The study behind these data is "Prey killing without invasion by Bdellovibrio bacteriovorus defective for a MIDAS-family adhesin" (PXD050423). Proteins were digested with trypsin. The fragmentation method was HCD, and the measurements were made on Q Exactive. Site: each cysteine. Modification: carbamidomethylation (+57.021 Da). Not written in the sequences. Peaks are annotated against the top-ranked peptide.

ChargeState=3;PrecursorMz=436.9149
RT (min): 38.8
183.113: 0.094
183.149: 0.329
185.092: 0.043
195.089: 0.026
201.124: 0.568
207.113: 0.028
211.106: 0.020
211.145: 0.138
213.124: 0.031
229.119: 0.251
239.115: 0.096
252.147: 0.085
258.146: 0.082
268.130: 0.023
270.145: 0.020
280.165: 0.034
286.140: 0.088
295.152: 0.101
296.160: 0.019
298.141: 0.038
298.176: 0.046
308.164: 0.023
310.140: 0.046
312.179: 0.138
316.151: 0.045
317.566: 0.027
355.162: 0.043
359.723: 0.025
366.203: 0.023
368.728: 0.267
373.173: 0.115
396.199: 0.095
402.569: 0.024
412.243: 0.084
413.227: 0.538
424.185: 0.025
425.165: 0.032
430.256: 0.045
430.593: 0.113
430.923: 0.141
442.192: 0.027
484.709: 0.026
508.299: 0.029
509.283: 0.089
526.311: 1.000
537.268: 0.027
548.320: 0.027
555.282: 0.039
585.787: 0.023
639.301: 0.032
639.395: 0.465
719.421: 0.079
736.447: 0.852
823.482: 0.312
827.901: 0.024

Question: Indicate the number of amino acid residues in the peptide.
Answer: It has 12 residues.

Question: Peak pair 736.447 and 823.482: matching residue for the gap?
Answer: Gap 87.035: serine (S), residue mass 87.032.

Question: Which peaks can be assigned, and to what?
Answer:
mz,ion
183.11,internal LS-H2O
183.15,internal PI-CO
185.09,internal SP
201.12,internal LS
211.15,internal PI
229.12,internal LD
239.12,internal TH
258.15,b3+
280.17,internal LSP-H2O
286.14,internal GLD
295.15,y2-NH3+
298.14,internal DLS-H2O
298.18,internal LSP
312.18,y2+
316.15,internal DLS
355.16,b4-H2O+
359.72,y6-H2O++
368.73,y6++
373.17,b4+
396.20,y3-NH3+
412.24,y7++
413.23,y3+
508.30,y4-H2O+
509.28,y4-NH3+
526.31,y4+
555.28,b6-H2O+
639.40,y5+
719.42,y6-NH3+
736.45,y6+
823.48,y7+

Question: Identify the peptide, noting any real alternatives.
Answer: SGLDLSPIITHR
How sure: firm, 99%

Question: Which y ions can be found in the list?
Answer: y2, y3, y4, y5, y6 and y7.

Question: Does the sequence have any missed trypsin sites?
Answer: Count: 0.

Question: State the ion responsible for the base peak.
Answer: Peak m/z 526.311 -> y4+: the last 4 residues (ITHR), charge 1+.